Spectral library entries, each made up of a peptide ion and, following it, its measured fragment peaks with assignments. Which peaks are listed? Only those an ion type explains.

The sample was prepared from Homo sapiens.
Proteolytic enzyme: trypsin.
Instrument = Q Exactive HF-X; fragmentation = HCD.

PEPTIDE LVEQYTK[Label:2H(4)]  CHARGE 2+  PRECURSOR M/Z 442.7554
(201.123 : 4) <int. VE-CO>
(213.160 : 23) <b(2)>
(229.119 : 4) <int. VE>
(237.123 : 4) <int. YT-CO>
(240.098 : 16) <int. EQ-H2O>
(252.187 : 24) <y(2)>
(258.109 : 20) <int. EQ>
(265.120 : 7) <int. YT>
(292.129 : 3) <int. QY>
(357.179 : 12) <int. VEQ>
(375.166 : 7) <int. QYT-H2O>
(393.178 : 4) <int. QYT>
(403.163 : 12) <int. EQY-H2O>
(415.248 : 28) <y(3)>
(421.172 : 8) <int. EQY>
(525.297 : 7) <y(4)-H2O>
(526.283 : 13) <y(4)-NH3>
(543.311 : 14) <y(4)>
(654.340 : 35) <y(5)-H2O>
(672.351 : 100) <y(5)>
(771.419 : 50) <y(6)>
Confidence in the match: 99%

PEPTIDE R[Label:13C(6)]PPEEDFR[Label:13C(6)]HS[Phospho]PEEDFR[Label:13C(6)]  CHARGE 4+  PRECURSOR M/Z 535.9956
(260.181 : 23) <b(2)>
(328.208 : 100) <y(2)>
(399.690 : 13) <y(6)++>
(443.235 : 14) <y(3)>
(486.282 : 16) <b(4)>
(511.499 : 31) <precursor-H3PO4++++>
(511.751 : 20) <precursor-H3PO4++++ 13C>
(520.274 : 15) <b(8)++>
(572.278 : 24) <y(4)>
(588.802 : 8) <b(9)++>
(615.321 : 10) <b(5)>
(623.312 : 36) <b(10)-H3PO4++>
(701.314 : 12) <y(5)>
(730.347 : 61) <b(6)>
(798.375 : 12) <y(6)>
Confidence in the match: 99%